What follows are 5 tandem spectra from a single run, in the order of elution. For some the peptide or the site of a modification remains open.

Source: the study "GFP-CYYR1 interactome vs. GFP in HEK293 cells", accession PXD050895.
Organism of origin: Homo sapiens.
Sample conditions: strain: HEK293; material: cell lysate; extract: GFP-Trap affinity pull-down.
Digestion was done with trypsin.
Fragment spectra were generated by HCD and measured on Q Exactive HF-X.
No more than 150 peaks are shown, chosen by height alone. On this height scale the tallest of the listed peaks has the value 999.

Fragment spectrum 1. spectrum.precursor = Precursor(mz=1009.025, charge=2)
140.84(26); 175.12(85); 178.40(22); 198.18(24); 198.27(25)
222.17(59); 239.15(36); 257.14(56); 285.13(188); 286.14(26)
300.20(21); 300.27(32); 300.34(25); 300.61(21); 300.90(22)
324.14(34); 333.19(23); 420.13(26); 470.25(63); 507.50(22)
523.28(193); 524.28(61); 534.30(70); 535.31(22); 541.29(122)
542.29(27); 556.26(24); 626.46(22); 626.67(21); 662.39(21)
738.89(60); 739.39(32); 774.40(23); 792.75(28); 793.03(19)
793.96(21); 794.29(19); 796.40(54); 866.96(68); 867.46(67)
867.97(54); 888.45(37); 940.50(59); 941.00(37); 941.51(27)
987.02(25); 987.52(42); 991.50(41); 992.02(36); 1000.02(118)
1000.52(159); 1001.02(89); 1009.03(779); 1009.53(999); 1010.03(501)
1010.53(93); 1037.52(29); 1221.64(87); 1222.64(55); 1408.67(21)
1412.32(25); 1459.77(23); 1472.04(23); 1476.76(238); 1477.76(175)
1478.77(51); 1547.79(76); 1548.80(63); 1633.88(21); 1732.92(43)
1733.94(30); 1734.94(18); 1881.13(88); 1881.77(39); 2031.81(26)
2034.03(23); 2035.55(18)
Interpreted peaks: y1 +R = 175.12, y4 +PYV = 534.30, y5 +K = 662.39, y8 +SHT = 987.52, y10 +PH = 1221.64, y13 +PGT = 1476.76, y13^2+ = 738.89, y14 +A = 1547.79, y14^2+ = 774.40, y16 +GK = 1732.92, y16^2+ = 866.96, y17^2+ +F = 940.50, b2 +HF = 285.13, b4 +GK = 470.25, b5 +A = 541.29, b8 +PGT = 796.40, y13-NH3 = 1459.77, b3-H2O = 324.14, b5-H2O = 523.28, a2 = 257.14, p-H2O^2+ = 1000.02, p-NH3^2+ = 1000.52, p^2+ = 1009.03, int. FGK = 333.19, b2 isotope = 286.14, b5-H2O isotope = 524.28, y4 isotope = 535.31, b5 isotope = 542.29, y13^2+ isotope = 739.39, y16^2+ isotope = 867.46, y16^2+ 2nd isotope = 867.97, y17^2+ isotope = 941.00, p-NH3^2+ isotope = 1001.02, p^2+ isotope = 1009.53, p^2+ 2nd isotope = 1010.03, p^2+ 3rd isotope = 1010.53, y10 isotope = 1222.64, y13 isotope = 1477.76, y13 2nd isotope = 1478.77, y14 isotope = 1548.80, y16 isotope = 1733.94, y16 2nd isotope = 1734.94
Best candidate: HFGKAPGTPHSHTKPYVR
Confidence: 99%

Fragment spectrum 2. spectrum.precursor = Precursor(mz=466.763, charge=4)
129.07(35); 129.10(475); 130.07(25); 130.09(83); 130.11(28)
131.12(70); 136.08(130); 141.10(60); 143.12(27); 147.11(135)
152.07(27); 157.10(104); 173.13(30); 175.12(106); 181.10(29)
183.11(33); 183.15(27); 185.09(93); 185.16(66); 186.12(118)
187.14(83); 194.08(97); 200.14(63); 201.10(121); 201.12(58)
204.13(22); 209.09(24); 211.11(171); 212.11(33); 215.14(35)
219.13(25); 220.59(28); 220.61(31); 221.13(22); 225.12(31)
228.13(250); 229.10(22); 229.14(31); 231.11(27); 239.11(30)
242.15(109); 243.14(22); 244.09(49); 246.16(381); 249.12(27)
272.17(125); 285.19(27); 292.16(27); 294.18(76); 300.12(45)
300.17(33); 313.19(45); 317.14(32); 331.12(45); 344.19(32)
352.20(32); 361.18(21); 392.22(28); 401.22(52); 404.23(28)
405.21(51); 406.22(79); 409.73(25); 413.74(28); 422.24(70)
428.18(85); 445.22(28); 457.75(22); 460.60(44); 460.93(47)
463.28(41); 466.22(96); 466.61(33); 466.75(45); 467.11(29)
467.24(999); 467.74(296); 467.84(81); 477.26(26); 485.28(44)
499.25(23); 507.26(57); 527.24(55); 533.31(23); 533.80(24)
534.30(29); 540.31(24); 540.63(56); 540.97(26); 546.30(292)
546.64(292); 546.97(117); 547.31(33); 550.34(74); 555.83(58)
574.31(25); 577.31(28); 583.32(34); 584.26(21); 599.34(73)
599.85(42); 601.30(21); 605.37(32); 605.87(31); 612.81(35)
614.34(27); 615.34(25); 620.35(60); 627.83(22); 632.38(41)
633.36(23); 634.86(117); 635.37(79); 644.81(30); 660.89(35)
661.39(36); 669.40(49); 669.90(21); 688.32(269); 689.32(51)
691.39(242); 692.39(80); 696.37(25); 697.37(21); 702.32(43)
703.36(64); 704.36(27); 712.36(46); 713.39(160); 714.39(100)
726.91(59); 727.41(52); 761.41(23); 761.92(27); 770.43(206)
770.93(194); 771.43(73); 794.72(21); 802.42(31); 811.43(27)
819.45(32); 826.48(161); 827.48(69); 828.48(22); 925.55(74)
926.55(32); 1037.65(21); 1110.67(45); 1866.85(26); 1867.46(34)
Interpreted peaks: y1 +K = 147.11, y2 +F = 294.18, y3 +Q = 422.24, y4 +K = 550.34, y5 +Y = 713.39, y6 +I = 826.48, y6^2+ = 413.74, y7 +V = 925.55, y7^2+ = 463.28, y9 +GK = 1110.67, y9^2+ = 555.83, y10^2+ +V = 605.37, y11^2+ +Q = 669.40, y12^2+ +D = 726.91, y13^2+ +S = 770.43, y14^3+ +P = 546.30, b2 +VQ = 228.13, b5 +PSD = 527.24, y1-H2O = 129.10, y1-NH3 = 130.09, y3-H2O = 404.23, y3-NH3 = 405.21, y4-NH3 = 533.31, y5-NH3 = 696.37, y11-NH3^2+ = 660.89, y13-H2O^2+ = 761.41, y13-NH3^2+ = 761.92, b2-NH3 = 211.11, a2 = 200.14, a5 = 499.25, int. VGK = 285.19, int. PSD = 300.12, int. SDQ = 331.12, int. QPSD = 428.18, int. PSDQVG = 584.26, immonium Y = 136.08, y1-H2O isotope = 130.11, b2-NH3 isotope = 212.11, b2 isotope = 229.14, y14^3+ isotope = 546.64, y14^3+ 2nd isotope = 546.97, y14^3+ 3rd isotope = 547.31, y10^2+ isotope = 605.87, y11-NH3^2+ isotope = 661.39, y11^2+ isotope = 669.90, y5-NH3 isotope = 697.37, y12^2+ isotope = 727.41, y13^2+ isotope = 770.93, y13^2+ 2nd isotope = 771.43, y6 isotope = 827.48, y6 2nd isotope = 828.48, y7 isotope = 926.55
Best candidate: VQPSDQVGKVIYKQFK
Confidence: 99%

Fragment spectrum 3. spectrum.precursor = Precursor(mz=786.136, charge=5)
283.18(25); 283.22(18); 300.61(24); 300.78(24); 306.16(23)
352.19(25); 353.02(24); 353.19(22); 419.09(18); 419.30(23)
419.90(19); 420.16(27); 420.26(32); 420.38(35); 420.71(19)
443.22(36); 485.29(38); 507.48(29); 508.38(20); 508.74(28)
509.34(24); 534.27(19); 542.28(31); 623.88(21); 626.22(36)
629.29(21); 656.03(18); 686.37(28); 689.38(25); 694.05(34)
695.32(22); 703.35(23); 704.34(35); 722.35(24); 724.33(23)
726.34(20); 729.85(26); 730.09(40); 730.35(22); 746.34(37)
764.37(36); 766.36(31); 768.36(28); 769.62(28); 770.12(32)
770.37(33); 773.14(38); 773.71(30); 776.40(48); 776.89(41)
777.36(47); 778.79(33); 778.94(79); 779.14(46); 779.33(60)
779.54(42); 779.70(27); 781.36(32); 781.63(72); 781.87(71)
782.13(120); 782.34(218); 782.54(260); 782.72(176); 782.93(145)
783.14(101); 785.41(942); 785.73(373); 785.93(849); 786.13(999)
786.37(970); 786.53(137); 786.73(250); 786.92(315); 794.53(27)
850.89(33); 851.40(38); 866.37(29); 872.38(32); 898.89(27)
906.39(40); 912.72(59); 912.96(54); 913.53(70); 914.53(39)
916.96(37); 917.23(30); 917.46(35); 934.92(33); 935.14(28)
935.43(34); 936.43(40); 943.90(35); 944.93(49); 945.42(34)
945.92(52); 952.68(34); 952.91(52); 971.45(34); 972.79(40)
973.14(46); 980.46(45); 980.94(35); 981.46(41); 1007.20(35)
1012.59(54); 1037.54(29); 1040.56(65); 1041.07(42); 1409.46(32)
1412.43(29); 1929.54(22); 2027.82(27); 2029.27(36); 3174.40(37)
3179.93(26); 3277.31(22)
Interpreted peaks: y2 +MR = 306.16, y3 +H = 443.22, y4 +V = 542.28, y6 +HC = 782.34, b6 = 703.35, b16^2+ = 943.90, b21^3+ = 779.33, b16-H2O^2+ = 934.92, p-H2O^5+ = 782.54, p-NH3^5+ = 782.72, p^5+ = 786.13
Best candidate: FGRDLNYCFSGMSDHRYGDGGSTFQSTTGHCVHMR
Confidence: 60%

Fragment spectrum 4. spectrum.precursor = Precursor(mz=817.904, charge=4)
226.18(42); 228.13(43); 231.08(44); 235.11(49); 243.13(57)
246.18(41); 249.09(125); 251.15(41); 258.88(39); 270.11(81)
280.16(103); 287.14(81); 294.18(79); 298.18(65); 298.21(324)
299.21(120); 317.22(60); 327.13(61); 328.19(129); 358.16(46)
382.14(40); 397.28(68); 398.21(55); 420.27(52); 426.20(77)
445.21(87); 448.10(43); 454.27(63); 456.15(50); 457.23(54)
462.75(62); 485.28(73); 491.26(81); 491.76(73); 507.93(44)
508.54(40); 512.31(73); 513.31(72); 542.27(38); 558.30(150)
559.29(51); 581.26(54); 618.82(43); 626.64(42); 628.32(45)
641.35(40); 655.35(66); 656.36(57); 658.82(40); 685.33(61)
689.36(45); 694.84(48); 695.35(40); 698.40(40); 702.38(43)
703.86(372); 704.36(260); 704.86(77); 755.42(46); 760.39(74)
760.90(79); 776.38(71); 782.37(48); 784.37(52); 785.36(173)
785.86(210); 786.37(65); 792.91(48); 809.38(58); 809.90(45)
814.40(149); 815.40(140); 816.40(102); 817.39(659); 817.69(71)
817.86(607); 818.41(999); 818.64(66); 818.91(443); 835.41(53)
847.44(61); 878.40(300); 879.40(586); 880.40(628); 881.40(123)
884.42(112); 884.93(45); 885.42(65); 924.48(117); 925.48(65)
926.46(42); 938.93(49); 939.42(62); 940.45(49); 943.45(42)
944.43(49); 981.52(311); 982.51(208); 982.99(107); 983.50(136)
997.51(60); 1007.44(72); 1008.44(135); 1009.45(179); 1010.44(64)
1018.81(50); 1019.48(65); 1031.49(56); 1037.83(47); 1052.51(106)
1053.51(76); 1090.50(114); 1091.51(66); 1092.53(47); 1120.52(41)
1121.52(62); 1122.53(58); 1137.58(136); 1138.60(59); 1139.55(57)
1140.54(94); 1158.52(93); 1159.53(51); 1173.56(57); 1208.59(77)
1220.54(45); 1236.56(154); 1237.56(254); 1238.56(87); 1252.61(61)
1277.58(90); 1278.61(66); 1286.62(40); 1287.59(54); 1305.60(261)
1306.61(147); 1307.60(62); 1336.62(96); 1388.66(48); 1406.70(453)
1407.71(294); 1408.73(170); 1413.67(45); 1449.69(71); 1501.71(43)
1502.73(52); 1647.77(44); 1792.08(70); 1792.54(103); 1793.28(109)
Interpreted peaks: y2 +VK = 246.18, y3 +A = 317.22, y4 +H = 454.27, y6 +LM = 698.40, y8 +PE = 924.48, y8^2+ = 462.75, y9 +G = 981.52, y9^2+ = 491.26, y11 +GV = 1137.58, y12 +D = 1252.61, y14 +PG = 1406.70, y14^2+ = 703.86, y15^2+ +L = 760.39, y19^2+ = 982.51, y19^3+ = 655.35, b3 +SQA = 287.14, b11 = 1158.52, b12 +F = 1305.60, b14 +PV = 1501.71, y14-H2O^2+ = 694.84, b3-NH3 = 270.11, b11-H2O = 1140.54, b12-H2O = 1287.59, b25-NH3^2+ = 1277.58, int. PVT-H2O = 280.16, int. PVT = 298.18, int. PGDG = 327.13, int. PGDGV = 426.20, int. PVTM[Oxidation] = 445.21, y9^2+ isotope = 491.76, y14-H2O^2+ isotope = 695.35, y14^2+ isotope = 704.36, y14^2+ 2nd isotope = 704.86, y15^2+ isotope = 760.90, y8 isotope = 925.48, b11 isotope = 1159.53, b12 isotope = 1306.61, y14 isotope = 1407.71
Best candidate: SQAEDVRVEGSFPVTM[Oxidation]LPGDGVGPELMHAVK
Confidence: 90%
Likely also present: AILVDLEPGTM[Oxidation]DSVR (2+), giving b3 = 298.21, b4 = 397.28, b5 = 512.31, y8 = 878.40, y9 = 1007.44, y10 = 1120.52

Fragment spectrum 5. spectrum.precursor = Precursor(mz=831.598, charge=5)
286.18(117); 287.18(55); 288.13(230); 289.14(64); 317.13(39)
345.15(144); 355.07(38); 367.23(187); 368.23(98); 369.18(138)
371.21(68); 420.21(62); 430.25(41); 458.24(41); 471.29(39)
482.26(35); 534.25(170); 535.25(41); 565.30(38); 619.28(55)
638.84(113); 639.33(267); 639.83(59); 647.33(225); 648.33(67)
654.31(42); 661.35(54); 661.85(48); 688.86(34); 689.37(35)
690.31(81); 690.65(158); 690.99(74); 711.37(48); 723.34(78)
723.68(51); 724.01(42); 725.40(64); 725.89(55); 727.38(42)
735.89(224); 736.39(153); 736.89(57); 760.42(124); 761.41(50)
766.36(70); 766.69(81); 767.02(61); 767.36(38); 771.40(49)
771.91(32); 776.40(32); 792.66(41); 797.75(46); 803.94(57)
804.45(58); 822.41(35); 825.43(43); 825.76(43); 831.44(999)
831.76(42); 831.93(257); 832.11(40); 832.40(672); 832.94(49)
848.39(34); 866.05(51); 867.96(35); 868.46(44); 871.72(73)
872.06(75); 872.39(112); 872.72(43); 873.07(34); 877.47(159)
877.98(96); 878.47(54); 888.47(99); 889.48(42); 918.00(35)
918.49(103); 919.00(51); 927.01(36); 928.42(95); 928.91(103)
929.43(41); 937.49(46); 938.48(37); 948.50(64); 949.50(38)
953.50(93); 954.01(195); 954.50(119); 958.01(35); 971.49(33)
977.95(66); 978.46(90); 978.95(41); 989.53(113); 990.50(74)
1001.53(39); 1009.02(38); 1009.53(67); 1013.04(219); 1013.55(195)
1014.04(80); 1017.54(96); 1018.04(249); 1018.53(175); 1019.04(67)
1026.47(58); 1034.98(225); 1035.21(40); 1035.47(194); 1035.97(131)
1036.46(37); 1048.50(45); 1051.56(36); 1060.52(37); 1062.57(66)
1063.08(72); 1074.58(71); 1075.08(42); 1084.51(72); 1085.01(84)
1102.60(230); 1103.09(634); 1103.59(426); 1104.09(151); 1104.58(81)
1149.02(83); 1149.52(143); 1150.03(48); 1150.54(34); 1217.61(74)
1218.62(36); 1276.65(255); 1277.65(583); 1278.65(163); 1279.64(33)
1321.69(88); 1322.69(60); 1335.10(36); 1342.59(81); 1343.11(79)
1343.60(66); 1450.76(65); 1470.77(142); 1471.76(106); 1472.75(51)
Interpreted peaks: y3 +NMR = 420.21, y4 +N = 534.25, y5 +L = 647.33, y6 +L = 760.42, y7 +Q = 888.47, y8 +T = 989.53, y9 +L = 1102.60, y10 +D = 1217.61, y13 +PGV = 1470.77, y13^2+ = 735.89, y14^2+ +A = 771.40, b16^2+ = 928.42, b16^3+ = 619.28, b17^2+ +V = 977.95, b18^2+ +N = 1034.98, b18^3+ = 690.31, b19^2+ +V = 1084.51, b19^3+ = 723.34, b20^2+ +E = 1149.02, b20^3+ = 766.36, b23^3+ +MNA = 871.72, b24^2+ +A = 1342.59, y8-H2O = 971.49, y13-NH3^2+ = 727.38, b18-NH3^2+ = 1026.47, int. MNA = 317.13, int. PGVD = 369.18, int. PGVDL = 482.26, y4 isotope = 535.25, y5 isotope = 648.33, b18^3+ isotope = 690.65, b18^3+ 2nd isotope = 690.99, b19^3+ isotope = 723.68, b19^3+ 2nd isotope = 724.01, y13^2+ isotope = 736.39, y13^2+ 2nd isotope = 736.89, b20^3+ isotope = 766.69, b20^3+ 2nd isotope = 767.02, b20^3+ 3rd isotope = 767.36, y14^2+ isotope = 771.91, b23^3+ isotope = 872.06, b23^3+ 2nd isotope = 872.39, b23^3+ 3rd isotope = 872.72, y7 isotope = 889.48, b16^2+ isotope = 928.91, b17^2+ isotope = 978.46, b19^2+ isotope = 1085.01, b20^2+ isotope = 1149.52, y10 isotope = 1218.62
Best candidate: NHEEEMKDLRNVSTGDVNVEMNAAPGVDLTQLLNNMR
Confidence: 90%